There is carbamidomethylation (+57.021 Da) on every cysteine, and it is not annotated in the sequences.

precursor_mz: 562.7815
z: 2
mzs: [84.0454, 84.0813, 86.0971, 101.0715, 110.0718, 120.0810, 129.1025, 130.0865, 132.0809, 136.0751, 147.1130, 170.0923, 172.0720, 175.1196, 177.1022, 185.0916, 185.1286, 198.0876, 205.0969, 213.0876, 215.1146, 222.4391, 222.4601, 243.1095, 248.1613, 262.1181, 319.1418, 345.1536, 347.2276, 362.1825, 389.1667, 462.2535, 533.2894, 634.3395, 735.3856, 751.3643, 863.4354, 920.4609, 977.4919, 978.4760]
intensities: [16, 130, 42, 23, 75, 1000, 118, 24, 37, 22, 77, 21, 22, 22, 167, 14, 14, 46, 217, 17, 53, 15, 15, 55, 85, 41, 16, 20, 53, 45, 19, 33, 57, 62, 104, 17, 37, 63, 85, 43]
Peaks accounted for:
y1 147.1130
y2 248.1613
y3 347.2276
y4 462.2535
y5 533.2894
y6 634.3395
y7 735.3856
y9 863.4354
y10 920.4609
y11 977.4919
b2 205.0969
b3 262.1181
b4 319.1418
y1-H2O 129.1025
y1-NH3 130.0865
a2 177.1022
int(GGG) 172.0720
int(GGGA) 243.1095
int(TTAD) 389.1667
K-NH3 immonium 84.0813
F immonium 120.0810
Plausible peptides:
  FGGGATTADVTK, probability 99%
Modified residues: none | Elemental formula: C48H77N13O18 | Calculated monoisotopic mass: 1123.5510 Da | Share of listed intensity explained: 82% | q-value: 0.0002 | Order taken from the database: none

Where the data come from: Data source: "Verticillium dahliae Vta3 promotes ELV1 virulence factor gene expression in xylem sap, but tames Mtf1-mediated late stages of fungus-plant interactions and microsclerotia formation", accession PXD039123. Derived from Verticillium dahliae JR2. The study examines how the transcription factor Vta3 of the tomato wilt fungus Verticillium dahliae controls virulence genes and the regulator Mtf1. For proteomics, GFP-Trap pull-downs from the wild type, a free-GFP strain and a Vta3-GFP strain tested whether Mtf1 co-purifies with Vta3. Mycelium grown 5 days in potato dextrose medium; protein extraction, GFP-Trap agarose pull-down, chloroform-methanol extraction, trypsin digest with RapiGest, StageTip cleanup; nanoLC-MS/MS on Q Exactive HF (HCD), MaxQuant/Perseus label-free analysis. Sample conditions: strain: JR2; material: mycelium; medium: potato dextrose medium; time: 5 days growth; extract: GFP-Trap pull-down eluate. Enzyme: trypsin. MS instrument: Q Exactive HF. Note that fragments of known charge are reported as if singly charged.